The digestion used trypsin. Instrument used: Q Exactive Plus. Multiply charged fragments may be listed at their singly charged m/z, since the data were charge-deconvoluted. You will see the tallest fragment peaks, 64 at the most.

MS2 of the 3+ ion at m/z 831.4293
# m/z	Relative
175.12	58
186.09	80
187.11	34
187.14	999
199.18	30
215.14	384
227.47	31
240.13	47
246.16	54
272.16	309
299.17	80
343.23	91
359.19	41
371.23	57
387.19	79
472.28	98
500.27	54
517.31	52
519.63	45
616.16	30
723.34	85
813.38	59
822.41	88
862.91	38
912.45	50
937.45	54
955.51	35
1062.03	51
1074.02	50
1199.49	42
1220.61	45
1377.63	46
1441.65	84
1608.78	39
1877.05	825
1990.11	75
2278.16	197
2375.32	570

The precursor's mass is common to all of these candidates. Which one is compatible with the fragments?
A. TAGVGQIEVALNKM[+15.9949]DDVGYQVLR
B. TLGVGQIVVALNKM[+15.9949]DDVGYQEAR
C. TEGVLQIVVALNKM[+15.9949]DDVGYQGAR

It is B, TLGVGQIVVALNKM[+15.9949]DDVGYQEAR. Match counts for b and y ions: 1 for A, 14 for B and 4 for C.

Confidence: 99%
Assigned peaks:
mz,ion
187.14,a2
215.14,b2
272.16,b3
2278.16,y21
343.23,a4
822.41,y7
723.34,y6
1441.65,y12
186.09,internal GQ
299.17,internal GQI
813.38,y14^2
175.12,y1
371.23,b4
246.16,y2
937.45,y8
912.45,y16^2
1377.63,y12-CH4SO
1199.49,y10
862.91,y15^2